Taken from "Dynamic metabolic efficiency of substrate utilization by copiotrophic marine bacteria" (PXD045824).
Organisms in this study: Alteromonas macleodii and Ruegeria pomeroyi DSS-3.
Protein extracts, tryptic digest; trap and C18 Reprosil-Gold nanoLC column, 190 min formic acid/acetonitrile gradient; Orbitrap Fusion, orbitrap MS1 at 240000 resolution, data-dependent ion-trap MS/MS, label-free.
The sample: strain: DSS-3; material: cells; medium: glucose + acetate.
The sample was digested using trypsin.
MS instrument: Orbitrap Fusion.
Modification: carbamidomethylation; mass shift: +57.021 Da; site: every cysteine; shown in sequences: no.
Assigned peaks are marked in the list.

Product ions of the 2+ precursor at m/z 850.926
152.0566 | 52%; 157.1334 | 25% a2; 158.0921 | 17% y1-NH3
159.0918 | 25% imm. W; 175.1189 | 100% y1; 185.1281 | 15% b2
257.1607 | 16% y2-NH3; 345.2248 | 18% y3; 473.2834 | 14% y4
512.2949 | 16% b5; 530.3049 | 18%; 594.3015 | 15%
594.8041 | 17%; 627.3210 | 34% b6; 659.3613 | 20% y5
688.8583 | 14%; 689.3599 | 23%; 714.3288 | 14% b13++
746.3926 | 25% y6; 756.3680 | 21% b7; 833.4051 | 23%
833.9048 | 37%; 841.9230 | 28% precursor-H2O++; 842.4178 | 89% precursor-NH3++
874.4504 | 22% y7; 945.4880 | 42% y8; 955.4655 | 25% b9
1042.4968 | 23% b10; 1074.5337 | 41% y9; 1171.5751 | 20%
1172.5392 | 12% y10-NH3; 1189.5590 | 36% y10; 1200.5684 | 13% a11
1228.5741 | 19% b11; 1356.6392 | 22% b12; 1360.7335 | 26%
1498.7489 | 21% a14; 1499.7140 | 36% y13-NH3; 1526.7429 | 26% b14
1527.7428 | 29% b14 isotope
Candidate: ALGNRDEAQSWQAVR
Conf.: secure
Other possibilities: none close
Mods: none; Share of listed intensity explained: 78%; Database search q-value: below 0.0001; Source protein: Uncharacterized protein (SPO1438, Q5LTH6); Organism: Ruegeria pomeroyi; Order not shown by the fragments: A1-L2, G3-R5